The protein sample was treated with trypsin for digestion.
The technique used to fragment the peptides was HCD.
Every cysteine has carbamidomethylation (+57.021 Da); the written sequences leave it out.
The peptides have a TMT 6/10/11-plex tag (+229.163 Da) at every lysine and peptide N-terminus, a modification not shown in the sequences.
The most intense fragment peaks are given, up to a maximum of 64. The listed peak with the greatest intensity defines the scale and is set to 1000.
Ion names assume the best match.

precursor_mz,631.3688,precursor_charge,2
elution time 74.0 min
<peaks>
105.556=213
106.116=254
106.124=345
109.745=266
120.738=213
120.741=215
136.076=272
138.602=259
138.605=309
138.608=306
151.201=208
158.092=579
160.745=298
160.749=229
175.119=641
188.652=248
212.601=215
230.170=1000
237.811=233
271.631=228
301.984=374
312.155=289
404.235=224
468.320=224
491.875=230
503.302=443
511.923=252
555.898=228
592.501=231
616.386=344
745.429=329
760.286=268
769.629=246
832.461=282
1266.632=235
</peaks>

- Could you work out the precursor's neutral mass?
  A neutral mass of 1260.723 Da follows from (m/z − 1.00728) × 2.

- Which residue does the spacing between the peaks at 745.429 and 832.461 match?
  The distance between the peaks is 87.032, which fits the residue mass of serine (S), 87.032.

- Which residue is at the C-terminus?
  Arginine, R.

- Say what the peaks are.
  175.119 (y1); 404.235 (b2); 503.302 (b3); 616.386 (b4); 745.429 (b5); 832.461 (b6); 158.092 (y1-NH3); 230.170 (tag ion)

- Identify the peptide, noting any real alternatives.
  1. SSVIESVVGR (firm, 99%)

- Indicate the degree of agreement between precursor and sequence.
  Compared with the calculated m/z (631.3693), the error amounts to -0.8 ppm.

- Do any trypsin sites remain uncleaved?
  There are none.

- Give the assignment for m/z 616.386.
  The ion at m/z 616.386 is b4, corresponding to the first 4 residues (SSVI), charge 1+.